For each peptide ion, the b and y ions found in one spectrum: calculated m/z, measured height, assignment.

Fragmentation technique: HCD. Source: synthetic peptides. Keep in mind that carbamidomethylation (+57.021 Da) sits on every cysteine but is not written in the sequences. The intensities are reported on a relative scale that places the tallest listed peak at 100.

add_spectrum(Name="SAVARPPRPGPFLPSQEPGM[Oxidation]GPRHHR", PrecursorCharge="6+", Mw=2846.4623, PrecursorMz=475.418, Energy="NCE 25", ions={159.076: (6, "b(2)"), 175.119: (6, "y(1)"), 258.145: (1, "b(3)"), 312.178: (1, "y(2)"), 354.179: (22, "y(9)^3+"), 380.210: (5, "y(6)^2+"), 411.900: (3, "b(12)^3+"), 439.879: (1, "y(11)^3+"), 449.237: (2, "y(3)"), 449.595: (3, "b(13)^3+"), 453.727: (3, "y(7)^2+"), 482.238: (10, "y(8)^2+"), 495.286: (16, "b(10)^2+"), 501.241: (44, "y(13)^3+"), 510.956: (3, "b(15)^3+"), 530.765: (92, "y(9)^2+"), 617.346: (100, "b(12)^2+"), 659.315: (7, "y(11)^2+"), 673.888: (66, "b(13)^2+"), 702.831: (12, "y(12)^2+"), 765.931: (5, "b(15)^2+"), 829.960: (2, "b(16)^2+")})

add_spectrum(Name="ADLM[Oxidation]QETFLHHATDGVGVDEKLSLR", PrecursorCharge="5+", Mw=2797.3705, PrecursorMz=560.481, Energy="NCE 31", ions={175.119: (15, "y(1)"), 187.071: (31, "b(2)"), 288.203: (4, "y(2)"), 300.155: (15, "b(3)"), 308.711: (12, "y(5)^2+"), 373.232: (35, "y(6)^2+"), 375.235: (37, "y(3)"), 430.745: (32, "y(7)^2+"), 447.191: (14, "b(4)"), 480.280: (16, "y(8)^2+"), 488.319: (59, "y(4)"), 508.790: (100, "y(9)^2+"), 532.950: (22, "y(15)^3+"), 558.325: (11, "y(10)^2+"), 575.249: (8, "b(5)"), 578.636: (23, "y(16)^3+"), 586.835: (28, "y(11)^2+"), 644.349: (19, "y(12)^2+"), 665.353: (39, "y(18)^3+"), 694.873: (17, "y(13)^2+"), 699.036: (37, "y(19)^3+"), 730.391: (29, "y(14)^2+"), 742.050: (23, "y(20)^3+"), 745.457: (11, "y(6)"), 784.736: (21, "y(21)^3+"), 798.921: (24, "y(15)^2+"), 833.748: (7, "y(22)^3+"), 842.375: (6, "b(15)^2+"), 860.484: (29, "y(7)"), 867.450: (8, "y(16)^2+"), 920.420: (6, "b(17)^2+"), 959.552: (6, "y(8)"), 1016.573: (16, "y(9)")})

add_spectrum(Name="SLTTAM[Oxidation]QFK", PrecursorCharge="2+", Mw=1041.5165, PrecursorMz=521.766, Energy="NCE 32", ions={147.113: (10, "y(1)"), 201.123: (64, "b(2)"), 294.181: (10, "y(2)"), 302.171: (11, "b(3)"), 320.660: (1, "y(5)^2+"), 371.184: (6, "y(6)^2+"), 421.707: (5, "y(7)^2+"), 422.240: (9, "y(3)"), 478.250: (1, "y(8)^2+"), 569.275: (19, "y(4)"), 640.312: (52, "y(5)"), 741.360: (50, "y(6)"), 842.408: (100, "y(7)"), 955.492: (1, "y(8)")})